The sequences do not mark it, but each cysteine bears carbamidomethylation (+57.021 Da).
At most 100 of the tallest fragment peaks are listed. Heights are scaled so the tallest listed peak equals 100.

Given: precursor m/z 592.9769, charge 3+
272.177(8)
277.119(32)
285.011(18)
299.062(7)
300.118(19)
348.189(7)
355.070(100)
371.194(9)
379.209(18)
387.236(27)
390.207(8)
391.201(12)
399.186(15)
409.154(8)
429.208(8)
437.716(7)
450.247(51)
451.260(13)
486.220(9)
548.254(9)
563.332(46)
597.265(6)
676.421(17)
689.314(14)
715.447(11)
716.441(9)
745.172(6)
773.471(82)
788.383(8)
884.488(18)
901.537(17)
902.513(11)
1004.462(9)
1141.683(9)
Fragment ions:
379.209  y3 +FGR
450.247  y4 +A
563.332  y5 +L
676.421  y6 +L
773.471  y7 +P
387.236  y7^2
902.513  y8 +E
277.119  b2 +FE
390.207  b3 +L
689.314  b6 +PSD
788.383  b7 +V
1004.462  b9 +SE
884.488  y8-18
300.118  int PSD
399.186  int PSDV
486.220  int PSDVS
Best candidate: FELPSDVSEPLLAFGR (99%)
Mods: none
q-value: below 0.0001
Source protein: Non-ribosomal peptide synthetase/polyketide synthase (MXAN_3779, Q1D5W2)
Taxon: Myxococcus xanthus
Order taken from the database: F1-E2, P4-D6, F14-R16

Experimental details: Derived from Myxococcus xanthus DK 1622. Sample details: strain: DK1622 background; material: cells. Peptides were generated by digestion with trypsin. Fragmentation was carried out by HCD, with Orbitrap Exploris 480 as the instrument.